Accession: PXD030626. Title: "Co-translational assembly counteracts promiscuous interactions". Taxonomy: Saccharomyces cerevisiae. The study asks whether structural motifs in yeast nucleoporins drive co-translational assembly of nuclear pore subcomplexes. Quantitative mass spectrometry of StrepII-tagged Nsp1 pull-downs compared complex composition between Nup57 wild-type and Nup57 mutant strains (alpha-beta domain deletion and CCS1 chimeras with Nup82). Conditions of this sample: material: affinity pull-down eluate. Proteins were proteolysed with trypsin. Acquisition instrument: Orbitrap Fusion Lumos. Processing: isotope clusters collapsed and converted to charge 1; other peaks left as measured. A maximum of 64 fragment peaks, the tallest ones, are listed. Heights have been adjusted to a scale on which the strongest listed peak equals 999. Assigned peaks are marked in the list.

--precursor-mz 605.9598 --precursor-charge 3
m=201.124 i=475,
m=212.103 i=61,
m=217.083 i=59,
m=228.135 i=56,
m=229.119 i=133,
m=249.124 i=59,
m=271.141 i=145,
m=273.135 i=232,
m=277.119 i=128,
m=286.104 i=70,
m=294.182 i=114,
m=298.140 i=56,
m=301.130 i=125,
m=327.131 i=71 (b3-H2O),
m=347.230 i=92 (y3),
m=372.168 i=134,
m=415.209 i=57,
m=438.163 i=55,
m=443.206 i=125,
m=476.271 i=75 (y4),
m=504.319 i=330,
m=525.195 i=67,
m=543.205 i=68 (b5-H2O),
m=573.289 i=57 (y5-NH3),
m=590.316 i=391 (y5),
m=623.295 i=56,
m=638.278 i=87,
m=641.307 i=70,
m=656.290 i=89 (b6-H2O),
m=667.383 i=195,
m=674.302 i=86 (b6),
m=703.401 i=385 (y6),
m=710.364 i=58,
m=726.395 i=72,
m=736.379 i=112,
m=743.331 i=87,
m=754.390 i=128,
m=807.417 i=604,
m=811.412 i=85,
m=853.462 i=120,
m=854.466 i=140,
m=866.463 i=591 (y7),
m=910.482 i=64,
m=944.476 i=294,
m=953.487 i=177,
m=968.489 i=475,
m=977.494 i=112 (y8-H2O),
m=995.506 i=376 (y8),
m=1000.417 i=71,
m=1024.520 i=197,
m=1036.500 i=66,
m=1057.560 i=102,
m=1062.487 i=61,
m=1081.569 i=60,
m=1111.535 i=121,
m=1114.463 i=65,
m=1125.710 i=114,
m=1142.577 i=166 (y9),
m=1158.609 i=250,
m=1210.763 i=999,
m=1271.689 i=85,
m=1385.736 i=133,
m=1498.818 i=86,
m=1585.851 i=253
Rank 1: EQSESIFEYLNESIK
Certainty: 99%
Elemental formula: C80H122N18O30
Calculated monoisotopic mass: 1814.8574 Da
Matched intensity: 24%
Bond coverage: 7 of 14
Organism: Saccharomyces cerevisiae
Order not fixed by the main ion series: E1-I6, S13-K15